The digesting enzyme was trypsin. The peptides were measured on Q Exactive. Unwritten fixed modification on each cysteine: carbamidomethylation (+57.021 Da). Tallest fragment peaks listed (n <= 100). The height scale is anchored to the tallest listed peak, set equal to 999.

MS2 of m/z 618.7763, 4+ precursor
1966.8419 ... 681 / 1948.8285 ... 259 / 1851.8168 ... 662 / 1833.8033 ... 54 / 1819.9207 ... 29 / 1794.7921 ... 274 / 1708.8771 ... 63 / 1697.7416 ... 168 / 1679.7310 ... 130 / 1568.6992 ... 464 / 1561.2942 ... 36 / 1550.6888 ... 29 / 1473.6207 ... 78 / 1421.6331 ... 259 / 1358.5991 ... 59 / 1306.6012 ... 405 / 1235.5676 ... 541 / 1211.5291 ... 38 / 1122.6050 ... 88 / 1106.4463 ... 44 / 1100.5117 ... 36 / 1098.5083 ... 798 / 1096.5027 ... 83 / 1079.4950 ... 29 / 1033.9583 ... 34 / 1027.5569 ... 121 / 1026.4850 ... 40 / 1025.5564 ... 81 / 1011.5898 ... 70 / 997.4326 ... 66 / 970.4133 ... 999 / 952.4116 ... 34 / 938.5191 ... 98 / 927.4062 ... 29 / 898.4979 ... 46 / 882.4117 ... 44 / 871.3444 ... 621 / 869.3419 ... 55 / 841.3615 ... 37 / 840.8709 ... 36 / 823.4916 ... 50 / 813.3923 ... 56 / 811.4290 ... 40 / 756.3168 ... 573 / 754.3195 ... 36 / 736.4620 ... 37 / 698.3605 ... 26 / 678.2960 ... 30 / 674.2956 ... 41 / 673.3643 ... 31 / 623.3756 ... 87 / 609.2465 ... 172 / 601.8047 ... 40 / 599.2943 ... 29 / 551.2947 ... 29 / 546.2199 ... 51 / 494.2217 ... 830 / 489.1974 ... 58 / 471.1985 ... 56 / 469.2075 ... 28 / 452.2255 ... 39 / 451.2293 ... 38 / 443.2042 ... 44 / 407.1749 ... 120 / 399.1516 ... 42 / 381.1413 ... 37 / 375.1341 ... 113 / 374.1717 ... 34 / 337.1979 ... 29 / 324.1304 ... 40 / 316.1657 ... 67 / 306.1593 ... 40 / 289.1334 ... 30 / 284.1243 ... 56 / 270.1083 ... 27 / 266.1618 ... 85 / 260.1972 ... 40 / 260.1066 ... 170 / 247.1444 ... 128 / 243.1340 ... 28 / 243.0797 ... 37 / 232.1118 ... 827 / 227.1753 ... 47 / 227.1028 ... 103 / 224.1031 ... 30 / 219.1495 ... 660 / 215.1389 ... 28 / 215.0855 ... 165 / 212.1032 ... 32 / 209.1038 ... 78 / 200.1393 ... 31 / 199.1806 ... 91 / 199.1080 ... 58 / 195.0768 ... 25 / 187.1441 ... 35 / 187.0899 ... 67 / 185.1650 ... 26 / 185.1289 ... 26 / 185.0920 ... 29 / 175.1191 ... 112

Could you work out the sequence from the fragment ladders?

Given a precursor m/z of 618.7763 and a charge of 4+, the neutral mass equals 2471.076 Da.

The y series is read from the C-terminus and starts from water plus a proton (19.018):
y1 175.1191: +156.1013 = R
y2 306.1593: +131.0402 = M
y4 494.2217: +188.0624 = possibly G + M, or S + T (order not shown)
y5 609.2465: +115.0248 = D
y6 756.3168: +147.0703 = F
y7 871.3444: +115.0276 = D
y8 970.4133: +99.0689 = V
y9 1098.5083: +128.0950 = K
y10 1235.5676: +137.0593 = H
y11 1306.6012: +71.0336 = A
y12 1421.6331: +115.0319 = D
y13 1568.6992: +147.0661 = F
y14 1697.7416: +129.0424 = E
y15 1794.7921: +97.0505 = P
y16 1851.8168: +57.0247 = G
y17 1966.8419: +115.0251 = D
MH+ - last y ion: 505.24 = an unassigned stretch

b ions in order from the N-terminus, measured from a proton (1.007):
b2 247.1444: +246.1371 = possibly F + V (order not shown)
b3 407.1749: +160.0305 = C(+57.02)
b 678.2960: +271.1211 = possibly D + R (order not shown)

From b 407.1749, y 1966.8419 and the neutral mass: 99.07 = V

Partial sequence: <246.1371>CVDGPEFDAHKVDFD<188.0624>MR.

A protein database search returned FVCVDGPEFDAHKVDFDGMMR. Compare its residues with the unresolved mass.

246.1371: FV, 246.137 by calculation
188.0624: GM, 188.062 by calculation
Whole peptide: calculated 2471.071 Da, measured 2471.076.

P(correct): 0.99
Peak labels: y1 175.1191; int PE-CO 199.1080; int AH 209.1038; a2 219.1495; int PE 227.1028; int VC-CO 232.1118; b2 247.1444; int VC 260.1066; int HK 266.1618; int DGP 270.1083; int GPE 284.1243; y2-NH3 289.1334; y2 306.1593; int DAH 324.1304; int AHK 337.1979; int PEF 374.1717; int CVD 375.1341; int DGPE 399.1516; b3 407.1749; int DAHK 452.2255; int FDAH 471.1985; int PEFD 489.1974; y4 494.2217; y5 609.2465; b6 678.2960; y6 756.3168; y7 871.3444; y8 970.4133; y9 1098.5083; y10 1235.5676; y11 1306.6012; y12 1421.6331; y13-H2O 1550.6888; y13 1568.6992; y14-H2O 1679.7310; y14 1697.7416; y15 1794.7921; y16-H2O 1833.8033; y16 1851.8168; y17-H2O 1948.8285; y17 1966.8419